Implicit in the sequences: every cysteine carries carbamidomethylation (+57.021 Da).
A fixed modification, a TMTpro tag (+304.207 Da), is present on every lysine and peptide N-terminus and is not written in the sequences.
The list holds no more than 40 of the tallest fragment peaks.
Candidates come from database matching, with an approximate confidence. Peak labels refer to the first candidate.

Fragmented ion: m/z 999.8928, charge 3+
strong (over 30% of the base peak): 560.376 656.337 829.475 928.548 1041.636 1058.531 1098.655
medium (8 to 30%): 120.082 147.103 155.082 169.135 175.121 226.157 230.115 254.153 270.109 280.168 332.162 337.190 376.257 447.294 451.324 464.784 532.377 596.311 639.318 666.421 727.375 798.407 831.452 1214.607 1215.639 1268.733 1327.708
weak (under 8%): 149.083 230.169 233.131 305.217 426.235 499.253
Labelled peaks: {"y1 +R": 175.121, "y6": 656.337, "y7 +A": 727.375, "y8 +A": 798.407, "y10 +PY": 1058.531, "y12 +GV": 1214.607, "y13 +L": 1327.708, "b1 +A": 376.257, "b2 +A": 447.294, "b3 +L": 560.376, "b6 +PGD": 829.475, "b7 +V": 928.548, "b8 +L": 1041.636, "b9 +G": 1098.655, "y6-NH3": 639.318, "a3": 532.377, "internal PG": 155.082, "internal TQ": 230.115, "internal GPV": 254.153, "internal PGD": 270.109, "internal PYA": 332.162, "internal AAPP": 337.190, "internal PVTQ": 426.235, "imm(F)": 120.082, "tag ion": 305.217}
ID: AALPGDVLGPVTQFLGVPYAAPPTGER (confident)
Chemical formula: C132[13C]7H218N32[15N]2O39 | Precursor mass error: +9.0 ppm | Cleavages seen: 14 of 26 | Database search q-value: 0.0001 | Neutral mass: 2996.657 Da | Order not shown by the fragments: P4-D6, P10-F14, G16-V17, P18-Y19, P22-E26

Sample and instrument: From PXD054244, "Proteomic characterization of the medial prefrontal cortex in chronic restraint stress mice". Biological source: Mus musculus. Chronic restraint stress was used to model depression in mice, and proteins of the medial prefrontal cortex were compared between stressed and control mice by TMT-labelled quantitative proteomics. Differential proteins were analysed for functional enrichment, pointing to synaptic function, autophagy and Wnt2b/beta-catenin signalling. Digestion of the proteins employed trypsin. Source instrument: Orbitrap Fusion Lumos.